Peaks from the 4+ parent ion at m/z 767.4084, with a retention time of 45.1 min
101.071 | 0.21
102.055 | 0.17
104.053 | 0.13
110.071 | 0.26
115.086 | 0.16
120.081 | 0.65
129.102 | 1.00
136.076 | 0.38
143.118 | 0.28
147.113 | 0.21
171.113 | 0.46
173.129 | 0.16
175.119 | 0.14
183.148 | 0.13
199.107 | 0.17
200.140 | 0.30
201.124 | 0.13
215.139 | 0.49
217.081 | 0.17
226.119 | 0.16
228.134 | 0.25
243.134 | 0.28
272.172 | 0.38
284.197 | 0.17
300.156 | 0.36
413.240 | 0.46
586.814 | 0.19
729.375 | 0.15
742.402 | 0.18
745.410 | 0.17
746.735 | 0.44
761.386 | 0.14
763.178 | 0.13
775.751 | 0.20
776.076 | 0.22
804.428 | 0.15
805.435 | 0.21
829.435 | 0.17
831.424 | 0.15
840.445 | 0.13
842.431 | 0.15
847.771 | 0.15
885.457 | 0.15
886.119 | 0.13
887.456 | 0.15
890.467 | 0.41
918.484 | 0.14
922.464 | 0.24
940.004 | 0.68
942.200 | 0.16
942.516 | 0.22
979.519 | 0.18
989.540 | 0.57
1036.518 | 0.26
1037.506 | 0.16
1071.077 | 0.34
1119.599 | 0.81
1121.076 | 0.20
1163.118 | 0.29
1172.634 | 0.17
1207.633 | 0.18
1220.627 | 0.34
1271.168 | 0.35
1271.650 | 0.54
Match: IGIEITDSPYVVTNMRIMTKMGEQVLK (confidence 0.98)
Modified residues: none; Calculated mass: 3065.5963 Da; Precursor error: +2.7 ppm; Matched intensity: 64%; Bonds covered: 13 of 26; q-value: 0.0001; Protein: Phosphoenolpyruvate carboxykinase [GTP] (pckG, B2URF0); Protein positions: 131-157; Taxon: Akkermansia muciniphila; Observed mass: 3065.604 Da; Order not shown by the fragments: I1-G2, T13-K20, M21-L26
Matched peaks: 101.071 Imm-Q | 102.055 Imm-E | 104.053 Imm-M | 129.102 y1-H2O | 136.076 Imm-Y | 143.118 a2 | 147.113 y1 | 171.113 b2 | 173.129 internal VT-CO | 200.140 internal QV-CO | 201.124 internal VT | 215.139 internal IT | 217.081 internal TD | 228.134 internal QV | 243.134 internal IE | 284.197 b3 | 300.156 internal GIE | 413.240 b4 | 742.402 b7 | 746.735 y19³⁺ | 775.751 y20³⁺ | 804.428 y7 | 829.435 b8 | 831.424 y14-NH3²⁺ | 847.771 y22³⁺ | 885.457 y23³⁺ | 890.467 y15²⁺ | 940.004 y16²⁺ | 989.540 y17²⁺ | 1071.077 y18²⁺ | 1119.599 y19²⁺ | 1163.118 y20²⁺ | 1220.627 y21²⁺ | 1271.168 y22²⁺

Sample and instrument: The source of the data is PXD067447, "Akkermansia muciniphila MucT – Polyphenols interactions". Sample from Akkermansia muciniphila ATCC BAA-835. Sample details: strain: MucT (ATCC BAA-835); material: cells; medium: basal medium; treatment: vehicle control; time: 21 h. The protease here was trypsin. Instrument and fragmentation method: Orbitrap Exploris 480, HCD.